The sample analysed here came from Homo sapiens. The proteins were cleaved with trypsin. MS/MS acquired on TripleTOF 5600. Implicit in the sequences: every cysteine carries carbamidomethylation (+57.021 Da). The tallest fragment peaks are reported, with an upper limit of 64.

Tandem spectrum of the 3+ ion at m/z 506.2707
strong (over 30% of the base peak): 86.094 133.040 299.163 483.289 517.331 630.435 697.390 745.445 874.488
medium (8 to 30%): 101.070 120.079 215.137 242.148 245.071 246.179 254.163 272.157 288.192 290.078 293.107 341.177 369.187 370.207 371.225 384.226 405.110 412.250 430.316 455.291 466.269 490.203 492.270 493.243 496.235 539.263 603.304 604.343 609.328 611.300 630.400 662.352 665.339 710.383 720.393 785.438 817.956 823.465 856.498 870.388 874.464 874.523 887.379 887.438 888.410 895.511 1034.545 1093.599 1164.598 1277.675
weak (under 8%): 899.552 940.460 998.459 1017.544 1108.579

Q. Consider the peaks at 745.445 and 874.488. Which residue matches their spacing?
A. They sit 129.043 apart, and that matches glutamate (E) (residue mass 129.043).

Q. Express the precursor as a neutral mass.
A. 1515.790 Da, which is the difference m/z − 1.00728 multiplied by 3.

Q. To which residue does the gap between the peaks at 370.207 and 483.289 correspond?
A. Here the gap is 113.082, a match for leucine or isoleucine (L/I) with its residue mass of 113.084.

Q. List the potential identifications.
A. VAQALCEDLSALVK (0.99)

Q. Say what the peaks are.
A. 86.094: immonium L/I | 101.070: immonium Q | 133.040: immonium C(cam) | 246.179: y2+ | 272.157: internal LSA | 370.207: b4+ | 371.225: internal SALV | 455.291: a5+ | 466.269: b5-NH3+ | 483.289: b5+ | 517.331: y5+ | 665.339: y12-NH3++ | 745.445: y7+ | 874.488: y8+ | 887.379: b8+

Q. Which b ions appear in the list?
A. b4, b5 and b8.

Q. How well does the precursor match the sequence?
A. -4.2 ppm, based on a calculated m/z of 506.2728.